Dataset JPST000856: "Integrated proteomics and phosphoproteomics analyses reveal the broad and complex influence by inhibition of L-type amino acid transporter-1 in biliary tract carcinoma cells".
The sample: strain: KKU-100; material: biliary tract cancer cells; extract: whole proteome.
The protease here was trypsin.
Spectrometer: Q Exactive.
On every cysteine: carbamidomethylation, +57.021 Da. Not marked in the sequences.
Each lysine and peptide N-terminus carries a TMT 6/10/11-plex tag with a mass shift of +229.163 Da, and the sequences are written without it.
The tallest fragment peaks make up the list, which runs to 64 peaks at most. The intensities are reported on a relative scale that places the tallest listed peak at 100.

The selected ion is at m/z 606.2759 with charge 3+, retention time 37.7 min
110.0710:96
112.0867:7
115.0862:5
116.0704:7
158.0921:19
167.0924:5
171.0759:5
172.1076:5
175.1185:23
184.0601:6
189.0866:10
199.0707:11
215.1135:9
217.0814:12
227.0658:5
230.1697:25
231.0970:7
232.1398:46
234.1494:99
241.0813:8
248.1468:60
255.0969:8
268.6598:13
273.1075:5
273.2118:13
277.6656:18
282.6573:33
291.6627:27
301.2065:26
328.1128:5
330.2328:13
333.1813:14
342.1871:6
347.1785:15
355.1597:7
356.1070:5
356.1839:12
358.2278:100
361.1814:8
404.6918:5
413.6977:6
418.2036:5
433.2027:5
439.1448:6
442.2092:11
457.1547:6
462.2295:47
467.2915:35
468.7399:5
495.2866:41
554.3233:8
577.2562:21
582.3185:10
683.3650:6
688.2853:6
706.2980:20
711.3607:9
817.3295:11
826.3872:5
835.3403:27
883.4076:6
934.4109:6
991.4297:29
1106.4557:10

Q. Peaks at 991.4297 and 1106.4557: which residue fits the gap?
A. The match is asparagine (N) with deamidation: gap 115.0260, residue mass 115.0269.

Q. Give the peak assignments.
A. 175.1185 is y1, 232.1398 is y2, 361.1814 is y3, 462.2295 is y4, 577.2562 is y5, 706.2980 is y6, 835.3403 is y7, 934.4109 is y8, 991.4297 is y9, 1106.4557 is y10, 301.2065 is b1, 358.2278 is b2, 495.2866 is b3, 248.1468 is b3²⁺, 582.3185 is b4, 291.6627 is b4²⁺, 711.3607 is b5, 356.1839 is b5²⁺, 826.3872 is b6, 413.6977 is b6²⁺, 883.4076 is b7, 442.2092 is b7²⁺, 158.0921 is y1-NH3, 215.1135 is y2-NH3, 688.2853 is y6-H2O, 817.3295 is y7-H2O, 282.6573 is b4-H2O²⁺, 347.1785 is b5-H2O²⁺, 404.6918 is b6-H2O²⁺, 433.2027 is b7-H2O²⁺, 273.2118 is a1, 330.2328 is a2, 467.2915 is a3, 554.3233 is a4, 683.3650 is a5, 189.0866 is int. SE-CO, 199.0707 is int. SE-H2O, 217.0814 is int. SE, 231.0970 is int. TE, 110.0710 is H immonium, 112.0867 is R-NH3 immonium, 230.1697 is whole tag

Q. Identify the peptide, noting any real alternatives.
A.
  AGHSEN(+0.98)GVEEDTEGR, 0.99

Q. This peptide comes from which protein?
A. Opioid growth factor receptor (OGFR, Q9NZT2), residues 493 to 507.

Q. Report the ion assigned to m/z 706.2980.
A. For m/z 706.2980, the assignment is y6: the last 6 residues (EDTEGR), charge 1+.

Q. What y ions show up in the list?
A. y1, y2, y3, y4, y5, y6, y7, y8, y9 and y10.